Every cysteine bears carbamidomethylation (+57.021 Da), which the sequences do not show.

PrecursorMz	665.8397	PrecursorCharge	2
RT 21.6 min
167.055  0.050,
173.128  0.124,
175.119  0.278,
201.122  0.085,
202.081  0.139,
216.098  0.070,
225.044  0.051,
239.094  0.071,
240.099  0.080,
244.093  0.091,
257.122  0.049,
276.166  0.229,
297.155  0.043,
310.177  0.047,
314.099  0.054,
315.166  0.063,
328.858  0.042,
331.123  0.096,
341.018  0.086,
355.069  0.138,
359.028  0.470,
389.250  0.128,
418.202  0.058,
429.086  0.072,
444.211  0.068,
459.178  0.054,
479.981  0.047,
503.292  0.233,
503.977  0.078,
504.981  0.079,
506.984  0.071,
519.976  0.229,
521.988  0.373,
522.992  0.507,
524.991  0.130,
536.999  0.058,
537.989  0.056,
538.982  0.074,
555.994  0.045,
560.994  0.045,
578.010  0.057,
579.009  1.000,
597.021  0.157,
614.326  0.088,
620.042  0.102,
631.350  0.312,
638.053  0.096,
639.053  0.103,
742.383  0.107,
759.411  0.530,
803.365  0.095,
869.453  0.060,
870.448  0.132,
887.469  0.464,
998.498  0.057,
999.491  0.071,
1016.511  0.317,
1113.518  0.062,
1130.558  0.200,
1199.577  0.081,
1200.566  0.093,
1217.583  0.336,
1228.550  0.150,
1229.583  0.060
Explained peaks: {"175.119": "y1", "276.166": "y2", "389.250": "y3", "503.292": "y4", "631.350": "y5", "759.411": "y6", "887.469": "y7", "1016.511": "y8", "1130.558": "y9", "1217.583": "y10", "201.122": "b2", "315.166": "b3", "444.211": "b4", "614.326": "y5-NH3", "742.383": "y6-NH3", "869.453": "y7-H2O", "870.448": "y7-NH3", "998.498": "y8-H2O", "999.491": "y8-NH3", "1113.518": "y9-NH3", "1199.577": "y10-H2O", "1200.566": "y10-NH3", "297.155": "b3-H2O", "173.128": "a2", "202.081": "int. SN", "216.098": "int. NE-CO", "244.093": "int. NE", "257.122": "int. QQ", "331.123": "int. SNE"}
Potential peptides:
  ISNEQQQNLTR (confidence 99%)
Calculated monoisotopic mass: 1329.6637 Da; Precursor error: +0.9 ppm; Bonds covered: 10 of 10; Stretches of unproven order: none

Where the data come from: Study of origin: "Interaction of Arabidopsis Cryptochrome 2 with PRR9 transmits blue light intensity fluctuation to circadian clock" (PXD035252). Species of origin: Arabidopsis thaliana. The study asks how blue light intensity reaches the Arabidopsis circadian clock, showing that CRY2 binds the clock protein PRR9 and limits its phosphorylation. Immunoprecipitation-mass spectrometry of PRR9-GFP from blue-light-exposed transgenic seedlings, in biological replicates, was used to map in vivo PRR9 phosphorylation sites. The sample: genotype: PRR9:PRR9-GFP transgenic; material: seedlings; treatment: blue light 40 µmol m-2 s-1; time: 5 h blue light from ZT0 (ZT5); medium: MS medium with 3% sucrose; extract: GFP-Trap immunoprecipitation of PRR9-GFP, on-bead trypsin digest. Peptides were generated by digestion with trypsin. Precursors were fragmented using HCD; instrument: Orbitrap Fusion Lumos.